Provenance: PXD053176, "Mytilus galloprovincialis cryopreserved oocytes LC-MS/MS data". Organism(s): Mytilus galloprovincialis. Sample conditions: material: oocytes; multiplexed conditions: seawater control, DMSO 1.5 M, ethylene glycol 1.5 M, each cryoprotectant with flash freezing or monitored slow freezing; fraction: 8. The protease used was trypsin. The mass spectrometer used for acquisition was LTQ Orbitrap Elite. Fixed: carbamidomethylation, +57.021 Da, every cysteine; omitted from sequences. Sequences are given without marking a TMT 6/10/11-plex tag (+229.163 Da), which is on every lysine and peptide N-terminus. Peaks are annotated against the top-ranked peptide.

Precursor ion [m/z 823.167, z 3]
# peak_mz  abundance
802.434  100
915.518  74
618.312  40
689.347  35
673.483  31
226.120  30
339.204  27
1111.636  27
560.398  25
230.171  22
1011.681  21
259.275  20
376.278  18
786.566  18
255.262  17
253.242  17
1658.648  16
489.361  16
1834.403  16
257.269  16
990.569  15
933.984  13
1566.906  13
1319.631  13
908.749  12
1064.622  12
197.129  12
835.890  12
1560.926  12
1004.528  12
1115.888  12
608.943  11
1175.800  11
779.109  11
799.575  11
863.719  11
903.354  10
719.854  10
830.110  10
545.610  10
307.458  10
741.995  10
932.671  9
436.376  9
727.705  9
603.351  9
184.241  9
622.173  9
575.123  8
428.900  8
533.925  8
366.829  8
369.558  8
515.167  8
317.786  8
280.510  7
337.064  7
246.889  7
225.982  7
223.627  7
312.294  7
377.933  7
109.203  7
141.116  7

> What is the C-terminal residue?
Lysine, K.

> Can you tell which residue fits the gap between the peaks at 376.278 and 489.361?
The gap comes to 113.083. The residue that fits is leucine or isoleucine (L/I), residue mass 113.084.

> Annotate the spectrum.
| m/z | ion |
|---|---|
| 376.28 | y1 |
| 489.36 | y2 |
| 560.40 | y3 |
| 673.48 | y4 |
| 786.57 | y5 |
| 1011.68 | y7 |
| 618.31 | b3 |
| 689.35 | b4 |
| 802.43 | b5 |
| 915.52 | b6 |
| 1111.64 | b8-H2O |
| 197.13 | internal PV |
| 226.12 | internal PQ |
| 339.20 | internal PQI |
| 230.17 | tag ion |

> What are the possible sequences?
LCDALILTMPVPQILALK (almost certain, 99%)